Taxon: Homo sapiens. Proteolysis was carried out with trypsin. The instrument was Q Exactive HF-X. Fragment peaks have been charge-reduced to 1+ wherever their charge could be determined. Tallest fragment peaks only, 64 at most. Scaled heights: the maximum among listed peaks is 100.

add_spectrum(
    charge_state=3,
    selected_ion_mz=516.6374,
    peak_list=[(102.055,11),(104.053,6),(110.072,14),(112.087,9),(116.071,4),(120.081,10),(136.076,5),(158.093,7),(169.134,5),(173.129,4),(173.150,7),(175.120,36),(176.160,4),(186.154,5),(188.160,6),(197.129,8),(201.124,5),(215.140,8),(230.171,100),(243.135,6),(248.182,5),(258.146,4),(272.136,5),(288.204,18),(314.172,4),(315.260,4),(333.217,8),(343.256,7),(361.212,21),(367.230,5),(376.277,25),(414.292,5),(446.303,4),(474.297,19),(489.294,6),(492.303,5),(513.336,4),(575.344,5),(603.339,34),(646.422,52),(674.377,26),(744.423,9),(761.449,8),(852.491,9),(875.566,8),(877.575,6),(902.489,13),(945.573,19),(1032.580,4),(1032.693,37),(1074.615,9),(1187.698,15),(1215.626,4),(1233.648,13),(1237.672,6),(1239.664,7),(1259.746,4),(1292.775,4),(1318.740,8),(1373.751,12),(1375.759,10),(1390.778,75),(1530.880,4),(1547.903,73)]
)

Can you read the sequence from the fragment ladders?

The precursor has m/z 516.6374 and charge 3+, which gives a neutral mass of 1546.890 Da.

y ladder as read from the C-terminus, with water plus a proton (19.018) as the base:
y1 175.120: +156.102 = R
y3 646.422: +471.302 = a gap that may be K(+229.16) + N (this step gives no order)
y4 761.449: +115.027 = D
y6 945.573: +184.124 = a gap that may be A + L/I (this step gives no order)
y7 1074.615: +129.042 = E
y8 1187.698: +113.083 = L/I
Subtracting the last y ion from MH+: 360.20 = M with the terminal +229.16

b series read N-terminus first; origin at a proton (1.007):
b1 361.212: +360.205 = M with the terminal +229.16
b2 474.297: +113.085 = L/I
b3 603.339: +129.042 = E
b4 674.377: +71.038 = A
b6 902.489: +228.112 = a gap that may be D + L/I, or E + V, or M + P (this step gives no order)
b7 1259.746: +357.257 = K(+229.16)
Step from the last b ion to MH+ less water: 270.14 = a gap that may be N + R (this step gives no order)

From b 674.377, y 761.449 and the neutral mass: 113.08 = L/I
From b 1259.746, y 175.120 and the neutral mass: 114.04 = N

The spectrum is assigned to [TMT6plex]-MLEAIDK[TMT6plex]NR, calculated mass 1546.891 Da. Caveat: nothing in these steps tells L from I.

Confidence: 0.99
Peak assignments:
102.055	imm(E)
104.053	imm(M)
112.087	imm(R-17)
158.093	y1-17
175.120	y1
230.171	intact tag
272.136	y2-17
314.172	internal LEA
333.217	a1
361.212	b1
446.303	a2
474.297	b2
575.344	a3
603.339	b3
646.422	y3
674.377	b4
744.423	y4-17
761.449	y4
902.489	b6
945.573	y6
1074.615	y7
1187.698	y8
1259.746	b7
1547.903	parent